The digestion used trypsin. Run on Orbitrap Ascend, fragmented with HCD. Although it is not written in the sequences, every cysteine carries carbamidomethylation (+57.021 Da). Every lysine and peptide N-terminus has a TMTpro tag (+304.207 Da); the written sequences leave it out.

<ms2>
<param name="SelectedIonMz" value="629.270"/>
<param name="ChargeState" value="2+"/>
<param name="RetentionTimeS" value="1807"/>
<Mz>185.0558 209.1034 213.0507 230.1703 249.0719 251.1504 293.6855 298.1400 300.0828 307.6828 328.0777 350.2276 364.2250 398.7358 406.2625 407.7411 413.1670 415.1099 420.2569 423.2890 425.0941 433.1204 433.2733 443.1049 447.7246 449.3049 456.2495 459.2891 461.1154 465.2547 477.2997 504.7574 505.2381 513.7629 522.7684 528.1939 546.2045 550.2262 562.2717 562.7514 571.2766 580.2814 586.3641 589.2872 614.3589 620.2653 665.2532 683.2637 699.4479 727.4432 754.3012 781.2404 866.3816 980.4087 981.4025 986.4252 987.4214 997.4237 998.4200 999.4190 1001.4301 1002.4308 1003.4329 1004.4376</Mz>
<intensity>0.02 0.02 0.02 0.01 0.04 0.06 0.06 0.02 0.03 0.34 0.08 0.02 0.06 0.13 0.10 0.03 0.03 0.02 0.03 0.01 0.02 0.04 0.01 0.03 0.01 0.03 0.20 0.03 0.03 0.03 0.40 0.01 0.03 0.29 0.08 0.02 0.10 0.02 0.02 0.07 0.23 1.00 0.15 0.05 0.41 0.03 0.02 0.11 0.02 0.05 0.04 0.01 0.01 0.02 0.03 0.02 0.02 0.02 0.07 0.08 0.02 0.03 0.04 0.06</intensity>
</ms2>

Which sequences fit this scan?
TAHLS[Phospho]DDD
Confidence in the match: 0.99
Alternatives: none

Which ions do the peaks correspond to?
209.1034 (int AH), 249.0719 (y2), 251.1504 (int HL), 364.2250 (b4(2+)), 398.7358 (b5-H3PO4(2+)), 406.2625 (b1), 433.1204 (y4-H3PO4), 447.7246 (b5(2+)), 449.3049 (a2), 456.2495 (b6-H3PO4(2+)), 459.2891 (b2-H2O), 477.2997 (b2), 505.2381 (b6(2+)), 513.7629 (b7-H3PO4(2+)), 546.2045 (y5-H3PO4), 562.7514 (b7(2+)), 580.2814 (prec-H3PO4(2+)), 586.3641 (a3), 614.3589 (b3), 620.2653 (prec-H2O(2+)), 683.2637 (y6-H3PO4), 699.4479 (a4), 727.4432 (b4), 754.3012 (y7-H3PO4), 781.2404 (y6)

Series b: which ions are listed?
b1, b2, b3, b4, b5, b6 and b7.